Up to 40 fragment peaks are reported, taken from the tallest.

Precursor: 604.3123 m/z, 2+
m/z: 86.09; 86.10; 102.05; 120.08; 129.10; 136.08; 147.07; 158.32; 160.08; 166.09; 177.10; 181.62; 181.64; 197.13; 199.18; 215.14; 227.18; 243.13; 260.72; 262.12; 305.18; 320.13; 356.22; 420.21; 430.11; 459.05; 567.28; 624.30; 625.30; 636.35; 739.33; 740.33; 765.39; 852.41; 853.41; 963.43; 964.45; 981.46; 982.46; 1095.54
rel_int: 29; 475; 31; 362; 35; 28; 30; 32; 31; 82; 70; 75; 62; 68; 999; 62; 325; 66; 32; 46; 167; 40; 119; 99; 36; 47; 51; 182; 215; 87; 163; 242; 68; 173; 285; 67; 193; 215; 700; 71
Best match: LIELDGFDTGK [99%]
Mods: none; Molecular formula: C54H86N12O19; Bonds covered: 7 of 10; Observed mass: 1206.610 Da; Specificity: one end was not made by the enzyme
Assigned peaks:
- 86.10: imm. L/I
- 102.05: imm. E
- 120.08: imm. F
- 129.10: y1-H2O+
- 199.18: a2+
- 215.14: internal-IE-CO
- 227.18: b2+
- 243.13: internal-IE
- 305.18: y3+
- 320.13: internal-DGF
- 356.22: b3+
- 420.21: y4+
- 567.28: y5+
- 624.30: y6+
- 739.33: y7+
- 852.41: y8+
- 963.43: y9-H2O+
- 981.46: y9+

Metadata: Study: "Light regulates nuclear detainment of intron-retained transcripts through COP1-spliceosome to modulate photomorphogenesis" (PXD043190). The material is from Arabidopsis thaliana. The protease here was trypsin. These are HCD spectra acquired on Orbitrap Fusion.